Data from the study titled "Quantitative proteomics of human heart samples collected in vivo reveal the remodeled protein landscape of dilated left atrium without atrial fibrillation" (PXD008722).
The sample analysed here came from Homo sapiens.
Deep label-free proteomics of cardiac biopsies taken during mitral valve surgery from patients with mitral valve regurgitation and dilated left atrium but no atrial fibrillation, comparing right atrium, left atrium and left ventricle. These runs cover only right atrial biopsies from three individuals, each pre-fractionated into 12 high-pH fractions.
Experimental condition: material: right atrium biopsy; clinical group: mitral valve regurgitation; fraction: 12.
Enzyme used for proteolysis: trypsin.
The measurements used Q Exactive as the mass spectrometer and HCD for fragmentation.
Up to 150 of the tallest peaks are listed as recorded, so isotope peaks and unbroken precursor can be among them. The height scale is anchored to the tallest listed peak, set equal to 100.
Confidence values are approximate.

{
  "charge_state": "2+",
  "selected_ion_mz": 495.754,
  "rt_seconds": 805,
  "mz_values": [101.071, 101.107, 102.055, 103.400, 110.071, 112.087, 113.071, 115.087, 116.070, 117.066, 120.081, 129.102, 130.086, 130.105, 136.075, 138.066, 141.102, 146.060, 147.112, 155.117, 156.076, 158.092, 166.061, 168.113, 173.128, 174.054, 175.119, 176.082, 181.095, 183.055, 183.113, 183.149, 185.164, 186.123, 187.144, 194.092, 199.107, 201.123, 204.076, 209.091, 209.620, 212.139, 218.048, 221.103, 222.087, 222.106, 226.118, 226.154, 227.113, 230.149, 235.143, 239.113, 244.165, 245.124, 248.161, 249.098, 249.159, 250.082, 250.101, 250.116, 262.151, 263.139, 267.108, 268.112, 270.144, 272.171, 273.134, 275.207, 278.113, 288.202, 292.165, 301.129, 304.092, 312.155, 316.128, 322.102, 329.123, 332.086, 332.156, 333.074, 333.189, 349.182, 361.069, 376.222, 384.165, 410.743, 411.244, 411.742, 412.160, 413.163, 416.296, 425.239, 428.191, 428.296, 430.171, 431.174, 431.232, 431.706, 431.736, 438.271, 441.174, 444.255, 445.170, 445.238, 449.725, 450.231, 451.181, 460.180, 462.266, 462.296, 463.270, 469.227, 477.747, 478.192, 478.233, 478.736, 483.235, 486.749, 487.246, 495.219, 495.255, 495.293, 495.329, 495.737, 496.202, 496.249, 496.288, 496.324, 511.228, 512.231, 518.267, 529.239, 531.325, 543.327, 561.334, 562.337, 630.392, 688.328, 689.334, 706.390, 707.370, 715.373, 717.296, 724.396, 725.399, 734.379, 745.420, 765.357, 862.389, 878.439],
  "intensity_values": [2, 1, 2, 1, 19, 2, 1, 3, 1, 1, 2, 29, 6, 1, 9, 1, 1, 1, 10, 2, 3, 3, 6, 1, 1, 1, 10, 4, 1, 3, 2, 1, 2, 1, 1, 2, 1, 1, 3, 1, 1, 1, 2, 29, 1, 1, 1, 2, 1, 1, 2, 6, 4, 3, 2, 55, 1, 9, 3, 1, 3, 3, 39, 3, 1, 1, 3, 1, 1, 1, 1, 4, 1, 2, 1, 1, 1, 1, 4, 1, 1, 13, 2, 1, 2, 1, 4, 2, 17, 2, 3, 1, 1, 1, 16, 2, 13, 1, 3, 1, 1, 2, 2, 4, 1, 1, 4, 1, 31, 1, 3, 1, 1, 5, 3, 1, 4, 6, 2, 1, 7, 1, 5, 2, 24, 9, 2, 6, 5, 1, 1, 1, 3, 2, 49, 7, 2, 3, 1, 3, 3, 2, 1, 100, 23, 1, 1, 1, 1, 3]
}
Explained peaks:
y(1): 175.119
y(2): 262.151
y(3): 349.182
y(4): 462.266
y(5): 561.334
y(6): 724.396
y(7)++: 431.232
b(2): 267.108
b(3): 430.171
b(4): 529.239
y(1)-NH3: 158.092
y(2)-NH3: 245.124
y(3)-NH3: 332.156
y(4)-H2O: 444.255
y(4)-NH3: 445.238
y(5)-H2O: 543.327
y(6)-H2O: 706.390
y(6)-NH3: 707.370
b(2)-H2O: 249.098
b(3)-H2O: 412.160
b(4)-H2O: 511.228
a(1): 102.055
a(2): 239.113
parent-H2O++: 486.749
int LS-CO: 173.128
int LS-H2O: 183.113
int LS: 201.123
int YV-CO: 235.143
int YV: 263.139
int HY-CO: 273.134
int HY: 301.129
int YVL: 376.222
imm. H: 110.071
imm. R-NH3: 112.087
imm. Y: 136.075
b(2)-H2O iso1: 250.101
b(2) iso1: 268.112
b(3)-H2O iso1: 413.163
b(3) iso1: 431.174
y(7)++ iso1: 431.736
y(4) iso1: 463.270
parent-H2O++ iso1: 487.246
b(4)-H2O iso1: 512.231
y(5) iso1: 562.337
y(6) iso1: 725.399
Sequences that fit:
#1 EHYVLSSR, probability 99%
Mods: none
Chemical formula: C43H67N13O14
Matched intensity: 63%
Backbone bonds with an ion: 7 of 7
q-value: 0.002
Source protein: Creatine kinase S-type, mitochondrial (CKMT2, P17540)
Observed mass: 989.493 Da
Residues whose order the peaks leave open: none